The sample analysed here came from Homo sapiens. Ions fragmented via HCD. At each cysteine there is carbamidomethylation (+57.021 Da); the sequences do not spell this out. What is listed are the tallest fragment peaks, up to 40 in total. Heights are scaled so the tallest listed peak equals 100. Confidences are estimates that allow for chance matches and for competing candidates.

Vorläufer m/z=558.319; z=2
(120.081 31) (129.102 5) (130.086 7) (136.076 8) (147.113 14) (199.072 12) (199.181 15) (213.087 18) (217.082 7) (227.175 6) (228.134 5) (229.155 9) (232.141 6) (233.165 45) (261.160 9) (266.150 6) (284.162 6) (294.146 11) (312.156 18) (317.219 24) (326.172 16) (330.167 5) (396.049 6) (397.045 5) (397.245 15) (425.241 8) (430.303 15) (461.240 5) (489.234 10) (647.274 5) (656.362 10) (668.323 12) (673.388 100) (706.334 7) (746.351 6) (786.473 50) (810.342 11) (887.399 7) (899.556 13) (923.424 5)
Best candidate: ESIINEIGIK, very high
Molecular formula: C49H86N12O17 | Monoisotopic mass: 1114.6234 Da | Cleavages seen: 6 of 9 | Source protein: Sentrin-specific protease 6 (SENP6, Q9GZR1) | Position in protein: 564-573 | Organism: Homo sapiens | Neutral mass: 1114.623 Da | Order not fixed by the main ion series: E1-S2, N5-E6, G8-I9
Marked peaks: y(6) (673.388) | y(7) (786.473) | y(3) (317.219) | b(3)-H2O (312.156) | int II-CO (199.181) | y(4) (430.303) | y(1) (147.113) | y(8) (899.556) | b(6)-H2O (668.323) | b(2)-H2O (199.072) | y(6)-NH3 (656.362) | b(4)-H2O (425.241) | b(2) (217.082) | y(1)-NH3 (130.086) | int II (227.175) | int IN (228.134) | b(3) (330.167) | y(1)-H2O (129.102)